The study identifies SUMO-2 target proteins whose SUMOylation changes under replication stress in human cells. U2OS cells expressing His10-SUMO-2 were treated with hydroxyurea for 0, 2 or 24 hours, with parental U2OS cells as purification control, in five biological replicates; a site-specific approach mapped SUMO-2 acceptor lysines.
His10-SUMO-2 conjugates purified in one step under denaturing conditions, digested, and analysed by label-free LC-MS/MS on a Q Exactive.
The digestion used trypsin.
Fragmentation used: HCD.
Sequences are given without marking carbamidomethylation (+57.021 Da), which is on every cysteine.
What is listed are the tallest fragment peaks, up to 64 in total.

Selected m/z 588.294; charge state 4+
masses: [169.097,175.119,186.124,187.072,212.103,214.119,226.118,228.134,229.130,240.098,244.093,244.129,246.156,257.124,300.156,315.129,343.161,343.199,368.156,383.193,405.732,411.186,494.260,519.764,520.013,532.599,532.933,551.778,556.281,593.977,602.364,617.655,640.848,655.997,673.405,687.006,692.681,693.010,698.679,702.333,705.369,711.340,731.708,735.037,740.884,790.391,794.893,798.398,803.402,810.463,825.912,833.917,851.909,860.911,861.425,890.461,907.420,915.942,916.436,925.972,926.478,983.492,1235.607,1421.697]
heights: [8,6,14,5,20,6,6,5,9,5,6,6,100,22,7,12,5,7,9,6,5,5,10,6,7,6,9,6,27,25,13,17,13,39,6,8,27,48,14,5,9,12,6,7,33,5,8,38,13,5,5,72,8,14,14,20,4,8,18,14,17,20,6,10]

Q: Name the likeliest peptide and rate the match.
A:
1. (+43.01)-NVQDAIADAEQRGEHALKDAR 0.99

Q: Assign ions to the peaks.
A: {"y1": 175.119, "internal DA": 187.072, "internal VQ": 228.134, "a2": 229.130, "b2-NH3": 240.098, "internal QD": 244.093, "internal KD": 244.129, "y2": 246.156, "b2": 257.124, "internal DAI": 300.156, "internal QDA": 315.129, "internal VQD": 343.161, "b3-NH3": 368.156, "y7++": 405.732, "y13+++": 494.260, "y14+++": 532.599, "y14+++ M+1": 532.933, "y15+++": 556.281, "y16+++": 593.977, "y5": 602.364, "y17+++": 617.655, "y11++": 640.848, "y18+++": 655.997, "y6": 673.405, "y19+++": 698.679, "b19+++": 702.333, "y12++": 705.369, "y20+++": 731.708, "y13++": 740.884, "y14++": 798.398, "y7": 810.463, "y15++": 833.917, "y16++": 890.461, "y17++": 925.972, "y17++ M+1": 926.478, "y18++": 983.492}

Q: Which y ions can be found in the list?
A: y1, y2, y5, y6, y7, y11, y12, y13, y14, y15, y16, y17, y18, y19 and y20.

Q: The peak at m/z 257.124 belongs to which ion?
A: m/z 257.124 is due to b2, that is, the first 2 residues (NV), charge 1+.

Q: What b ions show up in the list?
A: b2 and b19.